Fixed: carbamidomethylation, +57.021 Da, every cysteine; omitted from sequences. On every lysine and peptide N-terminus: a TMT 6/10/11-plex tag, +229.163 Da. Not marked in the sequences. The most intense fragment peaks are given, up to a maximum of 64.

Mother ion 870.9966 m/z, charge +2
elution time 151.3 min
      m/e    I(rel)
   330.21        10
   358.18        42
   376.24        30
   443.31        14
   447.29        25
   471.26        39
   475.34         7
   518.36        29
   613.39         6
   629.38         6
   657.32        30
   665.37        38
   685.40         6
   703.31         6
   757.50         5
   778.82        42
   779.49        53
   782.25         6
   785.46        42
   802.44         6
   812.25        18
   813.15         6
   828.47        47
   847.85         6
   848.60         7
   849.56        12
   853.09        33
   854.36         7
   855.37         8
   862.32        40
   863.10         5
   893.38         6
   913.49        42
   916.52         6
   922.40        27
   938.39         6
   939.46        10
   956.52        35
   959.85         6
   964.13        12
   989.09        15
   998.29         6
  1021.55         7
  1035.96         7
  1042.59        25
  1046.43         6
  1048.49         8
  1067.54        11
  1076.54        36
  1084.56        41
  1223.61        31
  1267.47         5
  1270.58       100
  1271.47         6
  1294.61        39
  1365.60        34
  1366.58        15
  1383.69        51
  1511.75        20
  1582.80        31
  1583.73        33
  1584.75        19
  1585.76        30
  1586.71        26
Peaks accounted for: [(330.21, "a1+"), (358.18, "b1+"), (376.24, "y1+"), (443.31, "a2+"), (447.29, "y2+"), (471.26, "b2+"), (518.36, "y3+"), (629.38, "a3+"), (657.32, "b3+"), (665.37, "y4+"), (757.50, "a4+"), (785.46, "b4+"), (828.47, "y5+"), (862.32, "parent-H2O++"), (913.49, "b5+"), (939.46, "y6-NH3+"), (956.52, "y6+"), (1048.49, "a6+"), (1067.54, "y7-NH3+"), (1076.54, "b6+"), (1084.56, "y7+"), (1223.61, "b7+"), (1270.58, "y8+"), (1271.47, "y8+ M+1"), (1294.61, "b8+"), (1365.60, "b9+"), (1366.58, "b9+ M+1"), (1383.69, "y9+")]
Interpretation: QIWQQYFAAK
Probability correct: 99%
Could also be: nothing close
Modified residues: only the fixed ones | Elemental formula: C78[13C]8H127N17[15N]2O19 | Protein: ATP synthase mitochondrial F1 complex assembly factor 1 (ATPAF1, Q5TC12) | Protein positions: 163-172 | Organism: Homo sapiens

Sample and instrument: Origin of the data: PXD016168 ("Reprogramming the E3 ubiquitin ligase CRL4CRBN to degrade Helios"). organism=Homo sapiens. Sample details: run type: fraction series; strain: Jurkat; material: cells; health: T-cell acute lymphoblastic leukemia cell line; time: 4 hours; tmt channels: vehicle (DMSO) x3, ALV1 1 µM, ALV2 1 µM; fraction: 4. Proteins were subjected to digestion with trypsin. Instrument used: Orbitrap Fusion Lumos. Fragmentation used: CID. MS2 resolution: low (0.5 m/z tolerance).